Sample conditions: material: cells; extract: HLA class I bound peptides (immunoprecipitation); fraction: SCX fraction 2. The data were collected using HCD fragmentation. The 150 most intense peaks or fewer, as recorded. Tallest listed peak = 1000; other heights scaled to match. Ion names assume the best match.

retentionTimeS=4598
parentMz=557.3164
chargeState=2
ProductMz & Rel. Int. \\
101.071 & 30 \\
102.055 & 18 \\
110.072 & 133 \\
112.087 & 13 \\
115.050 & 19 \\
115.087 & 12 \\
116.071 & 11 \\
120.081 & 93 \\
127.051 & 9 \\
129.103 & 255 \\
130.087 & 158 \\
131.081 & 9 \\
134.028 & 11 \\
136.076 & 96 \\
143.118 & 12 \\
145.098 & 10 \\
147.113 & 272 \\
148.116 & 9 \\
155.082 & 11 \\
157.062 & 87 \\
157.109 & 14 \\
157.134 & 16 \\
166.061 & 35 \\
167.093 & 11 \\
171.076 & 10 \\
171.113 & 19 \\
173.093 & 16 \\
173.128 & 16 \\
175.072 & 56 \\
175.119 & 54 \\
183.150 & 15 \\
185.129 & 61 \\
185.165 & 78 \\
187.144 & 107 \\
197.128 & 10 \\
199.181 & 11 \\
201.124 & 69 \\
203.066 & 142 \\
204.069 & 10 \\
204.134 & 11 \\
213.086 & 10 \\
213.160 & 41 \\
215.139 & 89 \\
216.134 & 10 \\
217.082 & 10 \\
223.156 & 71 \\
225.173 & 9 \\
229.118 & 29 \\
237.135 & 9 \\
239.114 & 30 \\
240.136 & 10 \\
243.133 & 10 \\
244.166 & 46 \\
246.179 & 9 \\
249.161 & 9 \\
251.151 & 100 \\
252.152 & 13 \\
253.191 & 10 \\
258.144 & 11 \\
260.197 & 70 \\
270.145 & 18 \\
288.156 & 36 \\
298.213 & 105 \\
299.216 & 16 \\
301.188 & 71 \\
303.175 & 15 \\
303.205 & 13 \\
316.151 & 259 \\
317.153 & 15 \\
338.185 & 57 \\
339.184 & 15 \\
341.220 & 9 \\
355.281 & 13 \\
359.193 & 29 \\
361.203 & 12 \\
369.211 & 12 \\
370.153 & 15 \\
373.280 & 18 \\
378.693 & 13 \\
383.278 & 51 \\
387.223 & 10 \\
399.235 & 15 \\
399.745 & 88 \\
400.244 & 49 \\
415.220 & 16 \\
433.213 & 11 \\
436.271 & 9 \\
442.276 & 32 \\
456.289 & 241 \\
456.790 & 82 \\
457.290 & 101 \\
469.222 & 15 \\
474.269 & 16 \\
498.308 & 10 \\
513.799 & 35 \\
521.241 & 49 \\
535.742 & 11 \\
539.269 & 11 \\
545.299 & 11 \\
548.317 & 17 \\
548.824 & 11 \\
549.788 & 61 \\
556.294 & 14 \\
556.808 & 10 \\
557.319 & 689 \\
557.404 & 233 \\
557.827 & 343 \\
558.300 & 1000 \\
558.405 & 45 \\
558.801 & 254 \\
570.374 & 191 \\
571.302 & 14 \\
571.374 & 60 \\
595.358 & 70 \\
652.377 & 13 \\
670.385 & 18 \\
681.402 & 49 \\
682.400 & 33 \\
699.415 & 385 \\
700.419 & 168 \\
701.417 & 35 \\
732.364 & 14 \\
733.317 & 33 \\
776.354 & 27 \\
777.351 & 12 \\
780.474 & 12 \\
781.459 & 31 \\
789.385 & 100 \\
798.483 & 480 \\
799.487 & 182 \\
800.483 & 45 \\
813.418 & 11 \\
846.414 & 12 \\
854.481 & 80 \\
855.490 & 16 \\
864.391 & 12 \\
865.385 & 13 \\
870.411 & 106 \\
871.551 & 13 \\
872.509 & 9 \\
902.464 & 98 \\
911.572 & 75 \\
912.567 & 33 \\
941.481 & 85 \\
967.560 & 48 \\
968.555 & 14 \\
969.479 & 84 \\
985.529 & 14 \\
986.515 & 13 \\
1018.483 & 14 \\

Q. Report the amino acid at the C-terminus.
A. K, lysine.

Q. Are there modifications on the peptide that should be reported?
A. Yes, as follows: deamidation on Q5.

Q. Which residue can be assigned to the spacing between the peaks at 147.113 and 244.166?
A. Observed 97.053, residue mass 97.053, matched to proline (P).

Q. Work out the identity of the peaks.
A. y1 (147.113), y2 (244.166), y3 (301.188), y5 (570.374), y6 (699.415), y7 (798.483), y7++ (399.745), y8 (911.572), y8++ (456.289), y9++ (513.799), b2 (203.066), b3 (316.151), b4 (415.220), y1-H2O (129.103), y1-NH3 (130.087), y7-NH3 (781.459), a2 (175.072), a3 (288.156), a4 (387.223), p-H2O++ (548.317), p++ (557.319), GP internal (155.082), IV-CO internal (185.165), DI-CO internal (201.124), IV internal (213.160), Q(+0.98)L-CO internal (215.139), DI internal (229.118), Q(+0.98)L internal (243.133), Q(+0.98)LR internal (399.235), VQ(+0.98)LR internal (498.308), imm(R-NH3) (112.087), y1 iso1 (148.116), b2 iso1 (204.069), b3 iso1 (317.153), y7++ iso1 (400.244), y8++ iso1 (456.790), p-H2O++ iso1 (548.824), y5 iso1 (571.374), y6 iso1 (700.419), y6 iso2 (701.417), y7 iso1 (799.487), y7 iso2 (800.483)

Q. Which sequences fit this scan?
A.
#1 SDIVQ(+0.98)LRGPK	secure

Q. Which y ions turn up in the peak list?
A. y1, y2, y3, y5, y6, y7, y8 and y9.

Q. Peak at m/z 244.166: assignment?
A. That peak, m/z 244.166, is y2: the last 2 residues (PK), charge 1+.

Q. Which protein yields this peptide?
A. Vigilin (HDLBP, Q00341), residues 551 to 560.